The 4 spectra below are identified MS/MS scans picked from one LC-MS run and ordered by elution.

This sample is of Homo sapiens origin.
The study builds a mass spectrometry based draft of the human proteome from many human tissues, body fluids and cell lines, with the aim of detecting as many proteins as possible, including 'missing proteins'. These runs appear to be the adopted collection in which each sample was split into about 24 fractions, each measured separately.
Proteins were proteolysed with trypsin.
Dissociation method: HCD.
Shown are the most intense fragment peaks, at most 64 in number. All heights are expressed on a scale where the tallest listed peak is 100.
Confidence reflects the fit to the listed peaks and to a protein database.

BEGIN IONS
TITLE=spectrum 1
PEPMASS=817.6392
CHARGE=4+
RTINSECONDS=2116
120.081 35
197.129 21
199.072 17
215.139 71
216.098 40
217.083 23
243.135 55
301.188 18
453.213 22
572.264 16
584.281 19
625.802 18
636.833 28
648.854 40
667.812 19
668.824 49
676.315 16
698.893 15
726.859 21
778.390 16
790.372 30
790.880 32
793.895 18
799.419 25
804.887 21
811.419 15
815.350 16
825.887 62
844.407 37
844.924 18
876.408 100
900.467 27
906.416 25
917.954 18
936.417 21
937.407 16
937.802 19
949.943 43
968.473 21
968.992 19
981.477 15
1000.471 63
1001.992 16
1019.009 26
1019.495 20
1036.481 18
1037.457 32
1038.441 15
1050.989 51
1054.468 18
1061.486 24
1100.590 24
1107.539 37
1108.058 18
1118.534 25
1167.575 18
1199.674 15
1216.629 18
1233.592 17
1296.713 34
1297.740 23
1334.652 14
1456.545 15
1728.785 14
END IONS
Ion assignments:
968.473: y7+
668.824: y10++ +PDR
790.372: y12++ +QD
825.887: y13++ +A
876.408: y14++ +T
949.943: y15++ +F
1000.471: y16++ +T
1050.989: y17++ +T
1107.539: y18++ +L
1054.468: b10+
584.281: b11++ +L
793.895: y13-CH4SO++
844.407: y14-CH4SO++
917.954: y15-CH4SO++
676.315: b6-H2O+
453.213: b9-H2O++
625.802: b12-H2O++
120.081: imm F
790.880: y12++ iso1
Candidates, best first:
1) QEEGLHAGTMLTTFTAQDPDRYM(ox)QQNIR (prob. 90%)
Modifications: oxidation on M23 | Calculated mass: 3266.5085 Da | Precursor mass error: +5.9 ppm | Share of listed intensity explained: 40%

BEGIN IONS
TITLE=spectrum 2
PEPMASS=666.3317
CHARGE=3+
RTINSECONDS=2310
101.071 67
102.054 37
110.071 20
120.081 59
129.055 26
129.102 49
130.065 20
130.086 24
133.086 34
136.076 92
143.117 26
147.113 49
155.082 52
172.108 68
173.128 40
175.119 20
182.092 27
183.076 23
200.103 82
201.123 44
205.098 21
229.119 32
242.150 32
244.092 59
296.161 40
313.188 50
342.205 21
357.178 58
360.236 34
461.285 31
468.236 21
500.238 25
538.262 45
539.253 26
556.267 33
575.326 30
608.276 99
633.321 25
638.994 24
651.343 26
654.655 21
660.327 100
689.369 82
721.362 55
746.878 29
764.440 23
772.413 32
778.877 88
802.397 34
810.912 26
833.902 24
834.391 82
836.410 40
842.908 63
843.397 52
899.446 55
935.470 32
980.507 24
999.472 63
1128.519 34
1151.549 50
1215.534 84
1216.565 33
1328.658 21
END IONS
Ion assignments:
147.113: y1+ +K
360.236: y3+ +GR
461.285: y4+ +T
575.326: y5+ +N
689.369: y6+ +N
836.410: y7+ +M(ox)
999.472: y8+ +Y
500.238: y8++
1128.519: y9+ +E
1215.534: y10+ +S
608.276: y10++
721.362: y12++ +LL
778.877: y13++ +D
842.908: y14++ +Q
899.446: y15++ +L
200.103: b2+ +QA
313.188: b3+ +L
556.267: b5+ +QD
129.102: y1-H2O+
130.086: y1-NH3+
772.413: y7-CH4SO+
935.470: y8-CH4SO+
468.236: y8-CH4SO++
1151.549: y10-CH4SO+
746.878: y13-CH4SO++
833.902: y14-H2O++
834.391: y14-NH3++
182.092: b2-H2O+
183.076: b2-NH3+
296.161: b3-NH3+
538.262: b5-H2O+
539.253: b5-NH3+
651.343: b6-H2O+
764.440: b7-H2O+
980.507: b9-H2O+
101.071: a1+
172.108: a2+
660.327: parent-H2O+++
173.128: internal-LS-CO
201.123: internal-LS
229.119: internal-DL
242.150: internal-LQ
244.092: internal-QD
342.205: internal-DLL
357.178: internal-LQD
102.054: imm E
136.076: imm Y
Candidates, best first:
1) QALQDLLSEYM(ox)NNTGRK (prob. 99%)
Modifications: oxidation on M11 | Calculated mass: 1995.9684 Da | Precursor mass error: +2.4 ppm | Share of listed intensity explained: 81%

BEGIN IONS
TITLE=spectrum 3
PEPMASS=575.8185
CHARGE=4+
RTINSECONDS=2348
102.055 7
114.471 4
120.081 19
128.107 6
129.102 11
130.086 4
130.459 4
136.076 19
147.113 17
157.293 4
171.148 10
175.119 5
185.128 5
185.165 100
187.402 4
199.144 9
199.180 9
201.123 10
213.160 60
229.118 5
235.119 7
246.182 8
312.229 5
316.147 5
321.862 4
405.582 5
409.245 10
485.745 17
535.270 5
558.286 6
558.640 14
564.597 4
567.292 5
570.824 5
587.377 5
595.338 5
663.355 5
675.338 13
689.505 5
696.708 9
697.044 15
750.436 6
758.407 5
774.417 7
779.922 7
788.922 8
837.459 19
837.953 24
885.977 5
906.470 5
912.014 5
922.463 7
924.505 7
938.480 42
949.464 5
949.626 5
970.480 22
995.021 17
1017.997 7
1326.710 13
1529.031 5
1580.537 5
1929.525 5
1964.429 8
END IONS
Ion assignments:
147.113: y1+ +K
246.182: y2+ +V
409.245: y3+ +Y
595.338: y5+ +SV
758.407: y6+ +Y
970.480: y8+ +PD
485.745: y8++
1326.710: y11+ +KID
788.922: y13++ +HI
837.459: y14++ +P
558.640: y14+++
938.480: y16++ +SD
995.021: y17++ +I
696.708: y18+++ +V
213.160: b2+ +LV
312.229: b3+ +V
129.102: y1-H2O+
130.086: y1-NH3+
779.922: y13-H2O++
185.165: a2+
171.148: internal-VV-CO
199.144: internal-VV
201.123: internal-IS
229.118: internal-ID
235.119: internal-PH
136.076: imm Y
697.044: y18+++ iso1
837.953: y14++ iso1
Candidates, best first:
1) LVVISDPHIKIDPDYSVYVK (prob. 99%)
Modifications: none | Calculated mass: 2299.2464 Da | Precursor mass error: -0.6 ppm | Share of listed intensity explained: 70%

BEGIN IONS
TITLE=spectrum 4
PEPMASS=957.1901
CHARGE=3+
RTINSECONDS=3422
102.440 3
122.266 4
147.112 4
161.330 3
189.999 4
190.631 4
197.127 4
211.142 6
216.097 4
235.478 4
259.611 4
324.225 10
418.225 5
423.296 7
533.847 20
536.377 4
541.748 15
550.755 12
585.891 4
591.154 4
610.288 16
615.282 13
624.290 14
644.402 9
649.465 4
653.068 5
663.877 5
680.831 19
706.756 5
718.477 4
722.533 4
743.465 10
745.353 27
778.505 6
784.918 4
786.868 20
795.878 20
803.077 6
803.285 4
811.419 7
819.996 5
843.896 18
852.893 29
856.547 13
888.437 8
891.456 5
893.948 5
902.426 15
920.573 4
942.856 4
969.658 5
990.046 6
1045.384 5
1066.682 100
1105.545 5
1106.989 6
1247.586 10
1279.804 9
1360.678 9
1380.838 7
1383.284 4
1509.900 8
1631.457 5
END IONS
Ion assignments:
147.112: y1+ +K
418.225: y4+ +EAA
644.402: y6+ +LI
743.465: y7+ +V
856.547: y8+ +L
1066.682: y10+ +PL
533.847: y10++
1279.804: y12+ +NV
1380.838: y13+ +T
1509.900: y14+ +E
811.419: b7+
550.755: b10++ +SDS
1247.586: b11+ +F
624.290: b11++
1360.678: b12+ +L
680.831: b12++
745.353: b13++ +E
795.878: b14++ +T
852.893: b15++ +N
902.426: b16++ +V
541.748: b10-H2O++
615.282: b11-H2O++
786.868: b14-H2O++
843.896: b15-H2O++
197.127: internal-VP
211.142: internal-PL
216.097: internal-TN
423.296: internal-VPLL
536.377: internal-PLLVL
649.465: internal-PLLVLI
Candidates, best first:
1) KAVM(ox)DHISDSFLETNVPLLVLIEAAK (prob. 90%)
Modifications: oxidation on M4 | Calculated mass: 2868.5307 Da | Precursor mass error: +6.2 ppm | Share of listed intensity explained: 72%